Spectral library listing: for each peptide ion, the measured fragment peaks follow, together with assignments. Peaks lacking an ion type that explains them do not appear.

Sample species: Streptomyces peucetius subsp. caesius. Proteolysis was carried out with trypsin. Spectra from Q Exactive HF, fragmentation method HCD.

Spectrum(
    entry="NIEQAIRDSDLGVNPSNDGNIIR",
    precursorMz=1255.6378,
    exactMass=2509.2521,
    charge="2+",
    peaks=[
    (175.119, 19.4, "y1"),
    (200.140, 3.0, "a2"),
    (228.135, 3.5, "b2"),
    (271.178, 2.7, "y2-17"),
    (285.157, 2.7, "int. GNI"),
    (288.203, 4.1, "y2"),
    (556.272, 3.0, "b5"),
    (572.352, 100.0, "y5"),
    (669.357, 2.8, "b6"),
    (670.347, 3.1, "y6-17"),
    (687.376, 3.9, "y6"),
    (825.453, 3.3, "b7"),
    (923.454, 2.4, "b8-17"),
    (940.486, 21.6, "b8"),
    (968.480, 3.5, "y9-17"),
    (985.505, 12.3, "y9"),
    (1077.547, 7.9, "y20^2+"),
    (1082.522, 3.0, "y10-17"),
    (1099.551, 6.8, "y10"),
    (1125.519, 5.1, "b10-17"),
    (1142.547, 54.9, "b10"),
    (1198.609, 2.5, "y11"),
    (1238.613, 7.9, "b11-17"),
    (1247.116, 49.6, "p-17^2+"),
    (1368.723, 45.1, "y13"),
    (1465.735, 2.3, "y14-18"),
    (1466.733, 2.3, "y14-17"),
    (1483.735, 2.4, "y14"),
    (1525.764, 8.5, "b14"),
    (1570.791, 16.1, "y15"),
    (1667.809, 2.4, "y16-18"),
    (1685.810, 5.4, "y16"),
    (1823.880, 2.1, "b17"),
    (1824.871, 3.8, "y17-17"),
    (1921.867, 6.1, "b18-17"),
    (1938.930, 45.2, "b18")
]
)
Estimated confidence: 99%

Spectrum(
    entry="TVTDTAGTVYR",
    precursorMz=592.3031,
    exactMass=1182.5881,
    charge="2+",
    peaks=[
    (173.129, 100.0, "a2"),
    (175.119, 5.2, "y1"),
    (199.073, 3.5, "int. TD-18"),
    (201.124, 23.4, "b2"),
    (217.081, 4.3, "int. TD"),
    (538.293, 4.0, "y4"),
    (595.321, 19.2, "y5"),
    (666.356, 12.1, "y6"),
    (767.407, 21.7, "y7"),
    (882.436, 13.3, "y8"),
    (965.458, 3.7, "y9-18"),
    (983.477, 36.2, "y9")
]
)
Estimated confidence: 99%